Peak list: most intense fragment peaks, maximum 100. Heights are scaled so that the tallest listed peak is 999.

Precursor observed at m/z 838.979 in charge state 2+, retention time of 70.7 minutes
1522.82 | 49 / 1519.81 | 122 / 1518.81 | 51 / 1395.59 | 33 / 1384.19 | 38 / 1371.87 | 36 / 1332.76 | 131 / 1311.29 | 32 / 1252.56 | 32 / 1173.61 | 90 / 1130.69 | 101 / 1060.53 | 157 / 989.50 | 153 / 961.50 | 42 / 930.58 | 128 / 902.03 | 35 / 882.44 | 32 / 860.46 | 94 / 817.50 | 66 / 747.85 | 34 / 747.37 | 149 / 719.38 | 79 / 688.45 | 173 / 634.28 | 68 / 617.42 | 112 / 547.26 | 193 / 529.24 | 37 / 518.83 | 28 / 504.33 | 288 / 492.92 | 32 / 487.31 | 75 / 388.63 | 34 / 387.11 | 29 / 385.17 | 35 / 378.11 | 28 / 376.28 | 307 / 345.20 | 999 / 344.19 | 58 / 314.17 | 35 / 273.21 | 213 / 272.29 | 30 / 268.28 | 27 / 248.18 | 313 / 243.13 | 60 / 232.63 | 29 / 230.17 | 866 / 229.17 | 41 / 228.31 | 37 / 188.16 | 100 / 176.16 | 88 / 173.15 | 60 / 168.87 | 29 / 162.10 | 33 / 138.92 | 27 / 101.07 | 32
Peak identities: 101.07 [immonium Q]; 230.17 [cleaved tag]; 243.13 [int. LE]; 314.17 [int. LEA]; 345.20 [b(1)+]; 376.28 [y(1)+]; 487.31 [y(2)-NH3+]; 504.33 [y(2)+]; 529.24 [b(3)-H2O+]; 547.26 [b(3)+]; 617.42 [y(3)+]; 634.28 [b(4)+]; 688.45 [y(4)+]; 719.38 [a(5)+]; 747.37 [b(5)+]; 817.50 [y(5)+]; 860.46 [b(6)+]; 930.58 [y(6)+]; 961.50 [a(7)+]; 989.50 [b(7)+]; 1060.53 [b(8)+]; 1130.69 [y(8)+]; 1173.61 [b(9)+]; 1332.76 [y(10)+]
First choice: (tmt)-N(deam)SDSILEAIQK(tmt)
Confidence: 0.99
Modifications: a TMT 6/10/11-plex tag on the N-terminus, deamidation on N1 and a TMT 6/10/11-plex tag on K11
Calculated monoisotopic mass: 1675.9398 Da
Bond coverage: 9 of 10
From protein: NADH dehydrogenase [ubiquinone] flavoprotein 2, mitochondrial (NDUFV2, G1SY50)
Observed mass: 1675.943 Da
Order not shown by the fragments: S2-D3

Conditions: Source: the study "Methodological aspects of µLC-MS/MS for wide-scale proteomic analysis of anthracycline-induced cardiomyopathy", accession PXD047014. Sample source (organism): Oryctolagus cuniculus. Sample conditions: strain: New Zealand White; material: left ventricular myocardium; tmt channels: daunorubicin-treated and saline control, 3 animals each. Enzyme used for proteolysis: trypsin. Mass spectrometer: Q Exactive. Fragmentation method: HCD.